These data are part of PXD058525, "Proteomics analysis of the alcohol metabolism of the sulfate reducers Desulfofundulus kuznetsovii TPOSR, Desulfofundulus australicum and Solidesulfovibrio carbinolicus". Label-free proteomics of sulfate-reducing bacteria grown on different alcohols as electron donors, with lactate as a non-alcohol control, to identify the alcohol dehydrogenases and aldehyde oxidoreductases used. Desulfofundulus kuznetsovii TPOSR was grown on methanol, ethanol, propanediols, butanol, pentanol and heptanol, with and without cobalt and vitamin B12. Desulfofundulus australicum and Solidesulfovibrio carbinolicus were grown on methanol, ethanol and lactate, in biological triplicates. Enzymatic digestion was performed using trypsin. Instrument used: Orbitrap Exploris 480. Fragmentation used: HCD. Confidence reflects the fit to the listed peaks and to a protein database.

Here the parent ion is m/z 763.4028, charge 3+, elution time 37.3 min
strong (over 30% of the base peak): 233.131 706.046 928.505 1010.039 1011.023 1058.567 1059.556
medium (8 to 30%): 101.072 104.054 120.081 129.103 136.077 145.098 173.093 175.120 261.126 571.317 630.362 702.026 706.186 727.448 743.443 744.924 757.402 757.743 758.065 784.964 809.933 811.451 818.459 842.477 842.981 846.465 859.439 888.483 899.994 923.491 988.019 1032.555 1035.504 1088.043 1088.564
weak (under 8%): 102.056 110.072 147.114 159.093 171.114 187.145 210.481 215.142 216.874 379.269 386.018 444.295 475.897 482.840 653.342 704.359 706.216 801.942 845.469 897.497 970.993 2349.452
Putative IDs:
1. ATPYGDDDINRLTLLGEGVLR: 99%
PTMs: none
Chemical formula: C99H162N28O34
Theoretical neutral mass: 2287.1808 Da
Precursor error: +2.5 ppm
Explained intensity: 49%
Explained peaks: 102.06: imm. E, 136.08: imm. Y, 145.10: a2, 173.09: b2, 175.12: y1, 444.30: y4, 630.36: y6, 706.05: y19+++, 727.45: y13++, 743.44: y7, 757.40: precursor-H2O+++, 757.74: precursor-H2O+++ iso1, 784.96: y14++, 842.48: y15++, 842.98: y15++ iso1, 899.99: y16++, 928.51: y17++, 1010.04: y18++, 1058.57: y19++